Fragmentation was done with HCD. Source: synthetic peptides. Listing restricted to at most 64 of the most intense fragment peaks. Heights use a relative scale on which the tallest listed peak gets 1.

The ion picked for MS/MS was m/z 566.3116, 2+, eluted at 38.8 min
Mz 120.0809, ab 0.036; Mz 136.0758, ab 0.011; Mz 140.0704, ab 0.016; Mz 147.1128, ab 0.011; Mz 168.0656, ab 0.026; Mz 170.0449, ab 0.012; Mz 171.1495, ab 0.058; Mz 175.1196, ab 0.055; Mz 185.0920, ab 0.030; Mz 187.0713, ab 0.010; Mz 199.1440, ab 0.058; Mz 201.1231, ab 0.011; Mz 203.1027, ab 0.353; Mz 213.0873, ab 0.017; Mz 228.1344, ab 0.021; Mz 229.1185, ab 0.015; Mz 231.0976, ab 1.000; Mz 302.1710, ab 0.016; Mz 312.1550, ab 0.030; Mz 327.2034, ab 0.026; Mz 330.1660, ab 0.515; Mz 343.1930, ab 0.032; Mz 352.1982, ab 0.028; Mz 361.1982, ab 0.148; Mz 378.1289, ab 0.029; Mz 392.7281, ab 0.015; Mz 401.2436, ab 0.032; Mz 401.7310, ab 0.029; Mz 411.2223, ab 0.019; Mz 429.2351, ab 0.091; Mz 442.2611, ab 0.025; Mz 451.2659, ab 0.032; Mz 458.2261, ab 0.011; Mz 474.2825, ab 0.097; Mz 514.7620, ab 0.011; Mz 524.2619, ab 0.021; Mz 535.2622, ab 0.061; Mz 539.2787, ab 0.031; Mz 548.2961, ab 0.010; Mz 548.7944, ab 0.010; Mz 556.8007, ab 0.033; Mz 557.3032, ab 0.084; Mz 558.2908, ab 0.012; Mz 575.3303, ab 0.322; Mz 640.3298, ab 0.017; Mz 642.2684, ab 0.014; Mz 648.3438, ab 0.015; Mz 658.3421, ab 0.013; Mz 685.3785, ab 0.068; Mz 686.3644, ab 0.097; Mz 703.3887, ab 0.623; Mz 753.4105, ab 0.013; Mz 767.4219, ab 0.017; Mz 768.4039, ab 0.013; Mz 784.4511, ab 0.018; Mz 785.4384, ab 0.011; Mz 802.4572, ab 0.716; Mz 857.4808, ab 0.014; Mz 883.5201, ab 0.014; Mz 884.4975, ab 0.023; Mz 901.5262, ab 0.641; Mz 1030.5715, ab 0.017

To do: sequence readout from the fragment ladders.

Precursor m/z = 566.3116, charge = 2+, neutral mass = 1130.609 Da.

Here is the y series, read from the C-terminus and starting from water plus a proton (19.018):
y1 175.1196: +156.1018 = R
y2 361.1982: +186.0786 = W
y3 474.2825: +113.0843 = L/I
y4 575.3303: +101.0478 = T
y5 703.3887: +128.0584 = Q
y6 802.4572: +99.0685 = V
y7 901.5262: +99.0690 = V
y8 1030.5715: +129.0453 = E
The last y ion falls 101.04 short of MH+, which corresponds to T

Reading the b ions from the N-terminus, with a proton (1.007) as the start:
b2 231.0976: +230.0903 = possibly E + T, or M + V
b3 330.1660: +99.0684 = V
b4 429.2351: +99.0691 = V
b6 658.3421: +229.1070 = possibly Q + T
From the last b ion to the whole peptide (MH+, less water): 455.26 = residues left unassigned

matched_peptide = TEVVQTLWR; calculated_mass = 1130.608 Da. The ladders do not distinguish L from I.

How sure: 99%
Peak labels:
171.15  int VV-CO
175.12  y1
199.14  int VV
201.12  int EV-CO
203.10  a2
213.09  b2-H2O
228.13  int VQ
229.12  int EV
231.10  b2
302.17  a3
312.16  b3-H2O
327.20  int VVQ
330.17  b3
343.19  y5-H2O^2+
352.20  y5^2+
361.20  y2
392.73  y6-H2O^2+
401.73  y6^2+
411.22  b4-H2O
429.24  b4
442.26  y7-H2O^2+
451.27  y7^2+
474.28  y3
539.28  b5-H2O
575.33  y4
640.33  b6-H2O
658.34  b6
685.38  y5-H2O
686.36  y5-NH3
703.39  y5
753.41  b7-H2O
784.45  y6-H2O
785.44  y6-NH3
802.46  y6
883.52  y7-H2O
884.50  y7-NH3
901.53  y7
1030.57  y8